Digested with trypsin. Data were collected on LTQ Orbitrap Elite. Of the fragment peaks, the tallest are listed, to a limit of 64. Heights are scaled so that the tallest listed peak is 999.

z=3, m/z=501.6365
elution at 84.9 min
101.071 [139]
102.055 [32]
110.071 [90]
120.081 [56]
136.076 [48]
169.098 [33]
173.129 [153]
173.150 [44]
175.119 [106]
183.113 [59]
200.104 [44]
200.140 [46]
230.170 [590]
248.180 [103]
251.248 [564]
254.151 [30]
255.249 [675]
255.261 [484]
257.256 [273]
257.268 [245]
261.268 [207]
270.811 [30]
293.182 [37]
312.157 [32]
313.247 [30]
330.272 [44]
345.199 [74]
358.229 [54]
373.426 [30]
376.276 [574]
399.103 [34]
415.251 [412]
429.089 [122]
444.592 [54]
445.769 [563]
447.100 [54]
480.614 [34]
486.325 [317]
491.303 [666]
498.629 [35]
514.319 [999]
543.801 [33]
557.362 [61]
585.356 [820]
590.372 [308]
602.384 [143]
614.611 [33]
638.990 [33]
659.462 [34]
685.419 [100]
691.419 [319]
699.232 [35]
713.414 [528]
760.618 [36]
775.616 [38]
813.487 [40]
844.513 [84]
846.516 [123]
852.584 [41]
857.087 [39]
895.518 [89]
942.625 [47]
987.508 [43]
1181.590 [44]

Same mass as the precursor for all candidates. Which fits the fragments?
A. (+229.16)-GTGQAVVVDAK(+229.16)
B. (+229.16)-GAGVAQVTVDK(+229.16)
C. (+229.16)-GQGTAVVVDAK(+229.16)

Answer: B

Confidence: 0.99
Peak assignments:
376.276: y1
491.303: y2
590.372: y3
691.419: y4
358.229: b2
415.251: b3
514.319: b4
585.356: b5
713.414: b6
895.518: b8-H2O
486.325: a4
557.362: a5
685.419: a6
200.104: int. AQ
101.071: imm Q
230.170: tag ion